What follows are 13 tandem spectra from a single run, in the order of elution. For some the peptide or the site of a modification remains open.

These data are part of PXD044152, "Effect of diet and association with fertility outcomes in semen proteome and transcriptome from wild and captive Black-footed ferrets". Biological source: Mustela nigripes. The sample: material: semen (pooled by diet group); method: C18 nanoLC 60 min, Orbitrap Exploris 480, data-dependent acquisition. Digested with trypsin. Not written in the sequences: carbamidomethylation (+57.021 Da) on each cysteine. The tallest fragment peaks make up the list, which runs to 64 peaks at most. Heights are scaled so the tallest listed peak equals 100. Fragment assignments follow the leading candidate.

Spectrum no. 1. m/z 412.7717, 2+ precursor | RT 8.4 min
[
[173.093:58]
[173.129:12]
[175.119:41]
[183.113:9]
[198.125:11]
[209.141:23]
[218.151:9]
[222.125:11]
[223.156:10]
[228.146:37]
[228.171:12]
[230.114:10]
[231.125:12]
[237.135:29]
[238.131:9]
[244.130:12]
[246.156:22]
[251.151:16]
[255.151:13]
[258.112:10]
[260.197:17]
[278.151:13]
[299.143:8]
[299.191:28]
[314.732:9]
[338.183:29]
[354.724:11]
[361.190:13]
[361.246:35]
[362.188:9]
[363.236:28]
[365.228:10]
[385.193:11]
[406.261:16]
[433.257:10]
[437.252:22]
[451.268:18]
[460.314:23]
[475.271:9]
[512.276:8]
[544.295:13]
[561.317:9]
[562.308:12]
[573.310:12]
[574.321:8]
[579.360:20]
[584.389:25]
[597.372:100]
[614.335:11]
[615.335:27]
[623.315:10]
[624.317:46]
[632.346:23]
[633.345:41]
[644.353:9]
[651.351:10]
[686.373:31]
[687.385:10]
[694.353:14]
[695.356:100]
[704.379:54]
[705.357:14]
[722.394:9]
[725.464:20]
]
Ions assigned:
260.197	y2 +LK
361.246	y3 +T
460.314	y4 +V
597.372	y5 +H
299.191	y5++
725.464	y6 +K
363.236	y6++
228.171	b2 +VK
365.228	b3 +H
579.360	y5-H2O
354.724	y6-NH3++
338.183	internal-HVT
451.268	internal-HVTL
Leading candidate: VKHVTLK
ID confidence: more likely than not
Observed mass: 823.529 Da

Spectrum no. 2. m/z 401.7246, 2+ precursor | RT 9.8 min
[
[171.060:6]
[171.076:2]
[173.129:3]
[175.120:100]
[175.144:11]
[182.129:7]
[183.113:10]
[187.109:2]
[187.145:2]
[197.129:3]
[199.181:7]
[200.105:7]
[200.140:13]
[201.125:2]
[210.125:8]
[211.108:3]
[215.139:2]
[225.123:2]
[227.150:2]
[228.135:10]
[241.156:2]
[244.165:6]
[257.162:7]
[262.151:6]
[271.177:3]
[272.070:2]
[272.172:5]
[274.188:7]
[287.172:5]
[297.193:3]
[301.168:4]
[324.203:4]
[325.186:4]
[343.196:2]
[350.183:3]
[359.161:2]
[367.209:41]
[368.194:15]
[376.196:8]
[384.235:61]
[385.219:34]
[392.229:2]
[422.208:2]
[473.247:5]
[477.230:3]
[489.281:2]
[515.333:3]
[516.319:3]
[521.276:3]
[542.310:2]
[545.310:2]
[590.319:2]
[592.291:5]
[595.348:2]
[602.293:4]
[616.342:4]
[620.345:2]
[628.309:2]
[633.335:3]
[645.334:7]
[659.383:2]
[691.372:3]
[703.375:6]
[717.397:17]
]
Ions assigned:
175.120	y1 +R
545.310	y4 +QEL
616.342	y5 +A
703.375	y6 +S
187.109	b2 +VS
271.177	y2-NH3
368.194	b4-H2O
Leading candidate: VSAQELR
ID confidence: less likely
Observed mass: 801.435 Da

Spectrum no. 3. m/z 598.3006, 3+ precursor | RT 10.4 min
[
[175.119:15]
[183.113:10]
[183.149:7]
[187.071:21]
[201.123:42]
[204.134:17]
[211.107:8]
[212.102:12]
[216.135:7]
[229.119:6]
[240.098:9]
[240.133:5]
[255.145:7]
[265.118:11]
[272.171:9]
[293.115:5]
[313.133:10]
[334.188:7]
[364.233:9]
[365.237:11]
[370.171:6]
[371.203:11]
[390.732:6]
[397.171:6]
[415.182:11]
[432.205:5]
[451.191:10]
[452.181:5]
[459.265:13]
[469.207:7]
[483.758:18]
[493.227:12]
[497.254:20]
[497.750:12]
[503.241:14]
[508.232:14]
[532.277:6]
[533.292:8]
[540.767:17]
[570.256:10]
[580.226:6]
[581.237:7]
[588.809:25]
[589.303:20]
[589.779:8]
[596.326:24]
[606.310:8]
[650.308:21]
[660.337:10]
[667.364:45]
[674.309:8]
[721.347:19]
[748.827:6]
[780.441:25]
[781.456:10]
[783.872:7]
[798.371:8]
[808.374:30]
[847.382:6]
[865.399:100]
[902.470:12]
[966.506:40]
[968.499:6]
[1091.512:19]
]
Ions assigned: nothing assigned
Leading candidate: unassigned
Observed mass: 1791.880 Da

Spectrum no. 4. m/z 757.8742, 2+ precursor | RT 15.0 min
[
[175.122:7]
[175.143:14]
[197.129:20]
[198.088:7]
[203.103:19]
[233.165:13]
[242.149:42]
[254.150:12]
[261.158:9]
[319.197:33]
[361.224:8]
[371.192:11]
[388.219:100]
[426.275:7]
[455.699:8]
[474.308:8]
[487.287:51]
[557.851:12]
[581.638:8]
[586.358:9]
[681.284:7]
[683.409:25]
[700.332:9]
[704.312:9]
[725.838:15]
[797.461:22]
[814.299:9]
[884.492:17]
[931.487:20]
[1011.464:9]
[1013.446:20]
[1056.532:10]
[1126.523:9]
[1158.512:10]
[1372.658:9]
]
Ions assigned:
203.103	y2 +SP
814.299	y7
1013.446	y9 +AK
1126.523	y10 +L
242.149	b3 +GAL
700.332	b13++
Leading candidate: GALFLAKHGECQSP
ID confidence: highly likely
Mods: only the fixed ones
Share of listed intensity explained: 18%
Source protein: Double-headed protease inhibitor, submandibular gland (LOC101672856, A0A8U0SRW8)
Position in protein: 148-161
Observed mass: 1513.734 Da

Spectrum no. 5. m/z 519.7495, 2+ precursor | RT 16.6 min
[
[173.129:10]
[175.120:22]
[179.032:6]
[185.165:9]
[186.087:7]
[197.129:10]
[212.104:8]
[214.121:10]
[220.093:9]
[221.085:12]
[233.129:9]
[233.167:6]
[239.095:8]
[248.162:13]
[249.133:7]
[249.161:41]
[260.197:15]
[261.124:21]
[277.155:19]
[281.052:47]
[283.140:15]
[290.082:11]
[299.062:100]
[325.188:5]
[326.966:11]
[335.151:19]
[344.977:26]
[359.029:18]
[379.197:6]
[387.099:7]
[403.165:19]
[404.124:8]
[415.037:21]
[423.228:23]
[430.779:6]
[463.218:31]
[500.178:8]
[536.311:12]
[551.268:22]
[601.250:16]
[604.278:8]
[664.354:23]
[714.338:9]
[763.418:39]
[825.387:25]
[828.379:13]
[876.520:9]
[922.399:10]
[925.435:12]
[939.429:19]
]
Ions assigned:
423.228	y3 +FEK
536.311	y4 +L
825.387	y6 +CE
939.429	y7 +N
214.121	b2 +VN
922.399	y7-NH3
Leading candidate: VNCELFEK
ID confidence: more likely than not
Observed mass: 1037.484 Da

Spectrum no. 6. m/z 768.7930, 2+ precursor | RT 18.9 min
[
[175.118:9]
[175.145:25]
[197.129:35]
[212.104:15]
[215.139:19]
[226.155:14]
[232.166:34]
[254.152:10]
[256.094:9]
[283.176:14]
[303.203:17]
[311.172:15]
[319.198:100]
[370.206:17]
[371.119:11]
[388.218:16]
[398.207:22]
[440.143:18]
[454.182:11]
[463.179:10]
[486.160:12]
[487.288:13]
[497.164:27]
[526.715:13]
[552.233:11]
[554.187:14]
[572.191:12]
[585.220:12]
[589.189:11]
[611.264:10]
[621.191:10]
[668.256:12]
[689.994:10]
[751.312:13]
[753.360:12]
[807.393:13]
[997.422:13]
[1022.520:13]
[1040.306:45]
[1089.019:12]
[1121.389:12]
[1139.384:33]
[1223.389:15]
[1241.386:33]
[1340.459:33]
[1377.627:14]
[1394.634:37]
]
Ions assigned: nothing assigned
Leading candidate: unidentified
Observed mass: 1535.571 Da

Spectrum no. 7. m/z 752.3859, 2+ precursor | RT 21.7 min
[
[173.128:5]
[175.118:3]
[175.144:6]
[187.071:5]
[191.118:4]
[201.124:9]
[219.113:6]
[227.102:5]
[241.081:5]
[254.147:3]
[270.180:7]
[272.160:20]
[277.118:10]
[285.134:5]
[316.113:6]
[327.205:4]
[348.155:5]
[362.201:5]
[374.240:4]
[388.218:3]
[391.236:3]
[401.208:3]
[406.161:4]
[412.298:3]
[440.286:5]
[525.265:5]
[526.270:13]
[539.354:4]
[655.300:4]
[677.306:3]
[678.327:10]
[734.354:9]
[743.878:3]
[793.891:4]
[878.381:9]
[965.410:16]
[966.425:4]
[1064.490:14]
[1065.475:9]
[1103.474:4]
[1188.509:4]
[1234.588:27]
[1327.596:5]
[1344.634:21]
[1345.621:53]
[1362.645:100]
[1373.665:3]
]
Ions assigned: nothing assigned
Leading candidate: no peptide assigned
Observed mass: 1502.757 Da

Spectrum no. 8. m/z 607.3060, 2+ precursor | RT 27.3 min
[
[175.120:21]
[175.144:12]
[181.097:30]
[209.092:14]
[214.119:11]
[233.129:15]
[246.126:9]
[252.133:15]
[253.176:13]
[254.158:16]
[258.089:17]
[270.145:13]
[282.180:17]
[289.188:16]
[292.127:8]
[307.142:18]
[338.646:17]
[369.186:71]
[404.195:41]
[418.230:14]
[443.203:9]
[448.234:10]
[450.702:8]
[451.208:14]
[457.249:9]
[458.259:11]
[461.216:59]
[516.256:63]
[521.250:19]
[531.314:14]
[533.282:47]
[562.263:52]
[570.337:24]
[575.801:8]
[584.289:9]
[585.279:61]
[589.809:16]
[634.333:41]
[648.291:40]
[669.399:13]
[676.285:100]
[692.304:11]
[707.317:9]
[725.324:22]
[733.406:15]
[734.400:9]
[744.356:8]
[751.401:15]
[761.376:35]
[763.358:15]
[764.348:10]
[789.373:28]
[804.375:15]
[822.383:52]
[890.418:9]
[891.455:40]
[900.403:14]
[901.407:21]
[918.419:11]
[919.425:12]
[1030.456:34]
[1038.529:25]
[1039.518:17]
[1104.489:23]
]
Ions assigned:
175.120	y1 +R
521.250	y4 +QM[Oxidation]A
634.333	y5 +I
733.406	y6 +V
457.249	y4-CH4SO
570.337	y5-CH4SO
669.399	y6-CH4SO
458.259	y8-H3PO4++
270.145	b3-H3PO4
562.263	b5-H2O
804.375	b7-NH3
Leading candidate: LSS[Phospho]LVIQM[Oxidation]AR
ID confidence: about even
Other possibilities: LS[Phospho]SLVIQM[Oxidation]AR, less likely
Same sequence; the site is what is uncertain.
Source protein: A-kinase anchor protein 4 (AKAP4, A0A8U0MUB6)
Position in protein: 215-224
Observed mass: 1212.597 Da

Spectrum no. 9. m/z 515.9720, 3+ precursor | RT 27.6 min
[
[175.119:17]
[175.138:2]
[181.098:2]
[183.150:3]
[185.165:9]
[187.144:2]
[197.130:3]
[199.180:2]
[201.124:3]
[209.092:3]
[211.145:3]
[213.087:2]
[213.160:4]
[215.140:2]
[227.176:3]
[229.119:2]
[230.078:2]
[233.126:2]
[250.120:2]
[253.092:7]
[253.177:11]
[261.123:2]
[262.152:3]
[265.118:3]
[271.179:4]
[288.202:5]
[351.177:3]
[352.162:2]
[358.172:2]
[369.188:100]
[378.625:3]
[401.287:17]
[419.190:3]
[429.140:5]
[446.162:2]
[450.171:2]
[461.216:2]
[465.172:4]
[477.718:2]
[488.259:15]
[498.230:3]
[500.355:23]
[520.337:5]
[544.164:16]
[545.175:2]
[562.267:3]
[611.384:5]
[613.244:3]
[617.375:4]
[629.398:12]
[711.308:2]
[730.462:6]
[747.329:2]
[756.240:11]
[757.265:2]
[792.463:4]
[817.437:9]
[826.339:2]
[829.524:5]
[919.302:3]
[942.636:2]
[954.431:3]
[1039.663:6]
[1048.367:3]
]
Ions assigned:
175.119	y1 +R
617.375	y5
730.462	y6 +I
829.524	y7 +V
1039.663	y9 +PL
520.337	y9++
215.140	b2 +LT
197.130	b2-H2O
187.144	a2
Leading candidate: LTEYPLVINTVKR
ID confidence: highly likely
Mods: none
Share of listed intensity explained: 13%
Source protein: Dpy-19 like 2 (DPY19L2, M3Y904)
Position in protein: 191-203
Observed mass: 1544.894 Da
Further peaks fit a co-eluting peptide: CMHDPDYEVLLR, charge 3, m/z 516.57; its peaks: y2 288.202, y3 401.287, b3 429.140, y4 500.355, b4 544.164, y5 629.398, y6 792.463

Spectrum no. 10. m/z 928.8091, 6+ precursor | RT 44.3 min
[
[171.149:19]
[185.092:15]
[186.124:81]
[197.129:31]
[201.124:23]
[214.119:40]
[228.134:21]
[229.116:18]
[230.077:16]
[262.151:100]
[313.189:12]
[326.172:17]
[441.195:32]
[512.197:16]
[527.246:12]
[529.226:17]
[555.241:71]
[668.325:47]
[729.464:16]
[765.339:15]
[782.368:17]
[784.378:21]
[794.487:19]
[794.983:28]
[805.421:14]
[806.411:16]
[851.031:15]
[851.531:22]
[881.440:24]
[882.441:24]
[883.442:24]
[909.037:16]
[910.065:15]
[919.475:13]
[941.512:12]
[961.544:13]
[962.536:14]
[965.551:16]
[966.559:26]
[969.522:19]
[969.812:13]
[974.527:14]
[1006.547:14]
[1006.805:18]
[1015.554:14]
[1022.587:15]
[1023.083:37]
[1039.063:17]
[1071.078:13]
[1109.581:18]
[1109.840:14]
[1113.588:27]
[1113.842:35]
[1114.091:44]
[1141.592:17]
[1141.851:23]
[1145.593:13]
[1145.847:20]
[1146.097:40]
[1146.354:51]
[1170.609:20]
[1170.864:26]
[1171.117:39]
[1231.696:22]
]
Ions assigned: nothing assigned
Leading candidate: unknown
Observed mass: 5566.811 Da

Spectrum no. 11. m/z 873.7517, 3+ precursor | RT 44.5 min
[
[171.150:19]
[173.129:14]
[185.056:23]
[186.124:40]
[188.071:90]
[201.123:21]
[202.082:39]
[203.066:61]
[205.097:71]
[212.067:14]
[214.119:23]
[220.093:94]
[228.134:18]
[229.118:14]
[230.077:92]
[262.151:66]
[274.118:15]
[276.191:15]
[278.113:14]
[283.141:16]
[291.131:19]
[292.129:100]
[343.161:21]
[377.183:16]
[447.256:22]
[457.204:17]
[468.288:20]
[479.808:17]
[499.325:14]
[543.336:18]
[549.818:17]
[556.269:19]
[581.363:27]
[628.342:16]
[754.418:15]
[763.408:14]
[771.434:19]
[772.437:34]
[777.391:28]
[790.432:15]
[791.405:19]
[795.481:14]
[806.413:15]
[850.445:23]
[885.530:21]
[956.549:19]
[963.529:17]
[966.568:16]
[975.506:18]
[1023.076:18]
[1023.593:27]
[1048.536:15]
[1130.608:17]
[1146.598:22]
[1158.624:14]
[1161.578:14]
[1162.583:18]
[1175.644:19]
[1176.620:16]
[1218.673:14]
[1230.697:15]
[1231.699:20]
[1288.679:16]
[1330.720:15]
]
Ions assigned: nothing assigned
Leading candidate: none found
Observed mass: 2618.233 Da

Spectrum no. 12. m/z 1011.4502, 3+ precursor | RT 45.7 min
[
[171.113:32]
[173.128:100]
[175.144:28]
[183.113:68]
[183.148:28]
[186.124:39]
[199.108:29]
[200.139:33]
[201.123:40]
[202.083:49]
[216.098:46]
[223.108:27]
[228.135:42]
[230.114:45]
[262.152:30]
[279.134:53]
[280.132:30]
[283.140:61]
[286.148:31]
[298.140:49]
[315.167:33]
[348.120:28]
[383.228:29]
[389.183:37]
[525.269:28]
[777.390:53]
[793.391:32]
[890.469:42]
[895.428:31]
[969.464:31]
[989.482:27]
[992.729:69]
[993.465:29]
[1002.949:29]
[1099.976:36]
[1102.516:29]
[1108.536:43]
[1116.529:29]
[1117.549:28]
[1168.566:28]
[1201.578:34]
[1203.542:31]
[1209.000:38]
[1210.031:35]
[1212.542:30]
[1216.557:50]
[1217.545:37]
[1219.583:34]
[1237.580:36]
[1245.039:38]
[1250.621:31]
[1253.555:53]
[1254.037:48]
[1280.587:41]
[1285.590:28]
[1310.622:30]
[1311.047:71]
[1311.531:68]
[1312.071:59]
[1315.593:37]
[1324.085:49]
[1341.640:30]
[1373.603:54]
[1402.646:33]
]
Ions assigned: nothing assigned
Leading candidate: unassigned
Observed mass: 3031.329 Da

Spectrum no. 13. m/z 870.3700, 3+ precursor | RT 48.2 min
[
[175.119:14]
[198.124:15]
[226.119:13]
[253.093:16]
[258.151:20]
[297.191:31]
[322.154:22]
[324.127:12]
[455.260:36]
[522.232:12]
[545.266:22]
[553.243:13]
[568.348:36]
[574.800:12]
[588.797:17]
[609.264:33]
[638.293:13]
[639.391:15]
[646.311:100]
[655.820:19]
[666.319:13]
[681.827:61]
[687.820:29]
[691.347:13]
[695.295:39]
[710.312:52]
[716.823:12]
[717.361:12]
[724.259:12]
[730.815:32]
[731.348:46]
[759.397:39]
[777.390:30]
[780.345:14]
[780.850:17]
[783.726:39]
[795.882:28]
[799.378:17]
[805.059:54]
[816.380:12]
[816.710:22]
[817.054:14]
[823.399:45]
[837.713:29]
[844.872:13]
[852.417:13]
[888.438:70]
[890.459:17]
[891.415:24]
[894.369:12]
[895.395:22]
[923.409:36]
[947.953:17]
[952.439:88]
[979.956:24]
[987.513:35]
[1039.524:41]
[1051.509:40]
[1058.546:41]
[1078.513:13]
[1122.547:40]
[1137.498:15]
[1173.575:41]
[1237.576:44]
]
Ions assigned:
175.119	y1 +R
322.154	y2 +M[Oxidation]
522.232	y4 +AE
609.264	y5 +S
710.312	y6 +T
823.399	y7 +L
952.439	y8 +E
1051.509	y9 +V
1122.547	y10 +A
1237.576	y11 +D
687.820	y12++ +H
553.243	b5
666.319	b6 +I
545.266	y5-CH4SO
646.311	y6-CH4SO
759.397	y7-CH4SO
888.438	y8-CH4SO
987.513	y9-CH4SO
1058.546	y10-CH4SO
1173.575	y11-CH4SO
655.820	y12-CH4SO++
923.409	y17-H3PO4++
979.956	y18-H3PO4++
455.260	b5-H3PO4
568.348	b6-H3PO4
639.391	b7-H3PO4
1137.498	b11-H3PO4
695.295	b13-H3PO4++
730.815	b14-H3PO4++
780.345	b15-H3PO4++
844.872	b16-H3PO4++
837.713	precursor-H3PO4+++
253.093	internal-HD
780.850	b15-H3PO4++ isotope
Leading candidate: SAVS[Phospho]KIAS[Phospho]EMAHDAVELTSAEM[Oxidation]R
ID confidence: more likely than not
Other possibilities: S[Phospho]AVSKIAS[Phospho]EMAHDAVELTSAEM[Oxidation]R, less likely
Same sequence; the site is what is uncertain.
Source protein: A-kinase anchor protein 4 (AKAP4, A0A8U0MUB6)
Position in protein: 256-278
Observed mass: 2608.088 Da